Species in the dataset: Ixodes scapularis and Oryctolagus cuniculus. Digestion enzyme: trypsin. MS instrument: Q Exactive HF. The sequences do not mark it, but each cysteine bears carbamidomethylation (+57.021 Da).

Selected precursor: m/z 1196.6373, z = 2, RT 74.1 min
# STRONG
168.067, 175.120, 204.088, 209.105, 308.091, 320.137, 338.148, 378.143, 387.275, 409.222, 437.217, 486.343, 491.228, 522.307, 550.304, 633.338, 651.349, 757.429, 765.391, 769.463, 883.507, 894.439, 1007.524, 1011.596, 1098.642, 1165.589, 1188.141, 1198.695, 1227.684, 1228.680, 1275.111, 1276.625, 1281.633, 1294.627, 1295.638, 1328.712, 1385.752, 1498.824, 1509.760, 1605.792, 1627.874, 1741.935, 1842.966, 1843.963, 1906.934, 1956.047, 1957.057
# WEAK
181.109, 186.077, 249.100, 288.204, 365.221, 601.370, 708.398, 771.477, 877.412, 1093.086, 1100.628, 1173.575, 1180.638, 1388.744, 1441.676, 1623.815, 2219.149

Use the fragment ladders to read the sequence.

Taking the precursor at m/z 1196.6373 with its charge of 2+, we get a neutral mass of 2391.260 Da.

y ions read from the C-terminal end; the starting point is water plus a proton (19.018):
y1 175.120: +156.102 = R
y2 288.204: +113.084 = L/I
y3 387.275: +99.071 = V
y4 486.343: +99.068 = V
y5 601.370: +115.027 = D
y7 769.463: +168.093 = a mass that would fit A + P
y8 883.507: +114.044 = N
y9 1011.596: +128.089 = K
y10 1098.642: +87.046 = S
y11 1227.684: +129.042 = E
y13 1385.752: +158.068 = a mass that would fit A + S, or G + T
y14 1498.824: +113.072 = L/I
y15 1627.874: +129.050 = E
y16 1741.935: +114.061 = N
y17 1842.966: +101.031 = T
y18 1956.047: +113.081 = L/I
What remains between the final y ion and the whole peptide (MH+)? 436.22 = a gap, left open

For the b series, read from the N-terminus and start from a proton (1.007):
b2 209.105: +208.098 = a mass that would fit A + H
b3 338.148: +129.043 = E
b4 437.217: +99.069 = V
b5 550.304: +113.087 = L/I
b6 651.349: +101.045 = T
b7 765.391: +114.042 = N
b8 894.439: +129.048 = E
b9 1007.524: +113.085 = L/I
b11 1165.589: +158.065 = a mass that would fit A + S, or G + T
b12 1294.627: +129.038 = E
b14 1509.760: +215.133 = a mass that would fit K + S
b15 1623.815: +114.055 = N
b? 1906.934: +283.119 = a mass that would fit P + W

The steps fix [gap 208.098]EVLTNEL[gap 158.065]ESKN[gap 168.093]DVVLR, where a mass stands for residues that they leave open. Read L as L or I.

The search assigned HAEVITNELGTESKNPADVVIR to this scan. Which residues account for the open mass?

The gap of 208.098 is HA, calculated 208.096.
The gap of 158.065 is GT, calculated 158.069.
The gap of 168.093 is PA, calculated 168.090.
Peptide mass: 2391.239 Da (calculated).

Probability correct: 0.99
Matched peaks: 175.120 = y(1)+ | 181.109 = a(2)+ | 209.105 = b(2)+ | 288.204 = y(2)+ | 320.137 = b(3)-H2O+ | 338.148 = b(3)+ | 387.275 = y(3)+ | 409.222 = a(4)+ | 437.217 = b(4)+ | 486.343 = y(4)+ | 522.307 = a(5)+ | 550.304 = b(5)+ | 601.370 = y(5)+ | 633.338 = b(6)-H2O+ | 651.349 = b(6)+ | 765.391 = b(7)+ | 769.463 = y(7)+ | 877.412 = b(8)-NH3+ | 883.507 = y(8)+ | 894.439 = b(8)+ | 1007.524 = b(9)+ | 1011.596 = y(9)+ | 1098.642 = y(10)+ | 1165.589 = b(11)+ | 1227.684 = y(11)+ | 1228.680 = y(11)+ isotope | 1276.625 = b(12)-H2O+ | 1294.627 = b(12)+ | 1295.638 = b(12)+ isotope | 1328.712 = y(12)+ | 1385.752 = y(13)+ | 1498.824 = y(14)+ | 1509.760 = b(14)+ | 1605.792 = b(15)-H2O+ | 1623.815 = b(15)+ | 1627.874 = y(15)+ | 1741.935 = y(16)+ | 1842.966 = y(17)+ | 1843.963 = y(17)+ isotope | 1906.934 = b(18)+ | 1956.047 = y(18)+ | 1957.057 = y(18)+ isotope